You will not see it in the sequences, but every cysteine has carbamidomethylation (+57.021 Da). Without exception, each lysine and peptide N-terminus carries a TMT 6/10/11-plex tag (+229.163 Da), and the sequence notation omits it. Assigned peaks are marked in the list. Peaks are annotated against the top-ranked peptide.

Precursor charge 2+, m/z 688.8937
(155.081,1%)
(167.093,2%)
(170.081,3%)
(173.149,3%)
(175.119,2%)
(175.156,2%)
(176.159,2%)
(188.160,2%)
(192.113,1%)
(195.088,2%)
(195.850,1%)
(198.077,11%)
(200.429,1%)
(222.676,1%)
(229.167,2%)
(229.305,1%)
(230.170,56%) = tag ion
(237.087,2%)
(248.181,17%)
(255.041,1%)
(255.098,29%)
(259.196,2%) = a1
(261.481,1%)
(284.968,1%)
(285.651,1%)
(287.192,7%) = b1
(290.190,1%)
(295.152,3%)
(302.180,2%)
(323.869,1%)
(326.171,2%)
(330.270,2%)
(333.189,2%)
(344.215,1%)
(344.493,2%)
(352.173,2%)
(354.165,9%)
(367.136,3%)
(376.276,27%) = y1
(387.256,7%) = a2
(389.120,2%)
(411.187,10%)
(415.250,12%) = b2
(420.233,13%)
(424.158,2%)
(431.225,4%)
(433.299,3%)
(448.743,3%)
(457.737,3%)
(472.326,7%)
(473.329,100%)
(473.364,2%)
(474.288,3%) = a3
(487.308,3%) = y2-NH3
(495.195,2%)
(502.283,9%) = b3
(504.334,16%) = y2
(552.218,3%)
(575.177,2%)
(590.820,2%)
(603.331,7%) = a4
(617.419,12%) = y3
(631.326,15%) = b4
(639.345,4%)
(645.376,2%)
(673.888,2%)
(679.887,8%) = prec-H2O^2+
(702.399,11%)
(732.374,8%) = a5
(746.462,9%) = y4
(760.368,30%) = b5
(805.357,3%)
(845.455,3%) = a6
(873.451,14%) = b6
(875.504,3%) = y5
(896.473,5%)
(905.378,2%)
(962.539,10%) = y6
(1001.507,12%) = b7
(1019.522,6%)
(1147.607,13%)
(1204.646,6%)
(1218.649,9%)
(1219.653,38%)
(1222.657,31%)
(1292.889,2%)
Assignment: GQSEEIQK
Posterior probability: 99%
Monoisotopic mass: 1375.7713 Da
Backbone bonds with an ion: 7 of 7
Protein: Large ribosomal subunit protein eL24 (RPL24, P83731)
Protein positions: 62-69
Taxon: Homo sapiens
Measured neutral mass: 1375.773 Da
Order not fixed by the main ion series: none

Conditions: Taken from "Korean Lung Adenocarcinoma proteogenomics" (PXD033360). Sampled organism(s): Homo sapiens. Recorded for this sample: material: lung tissue; clinical group: never-smoker lung adenocarcinoma without EGFR or ALK alteration; extract: tryptic peptides, high-pH reversed-phase fraction, global proteome; fraction: 24. The digestion used trypsin. Fragmentation was carried out by HCD, with Q Exactive as the instrument.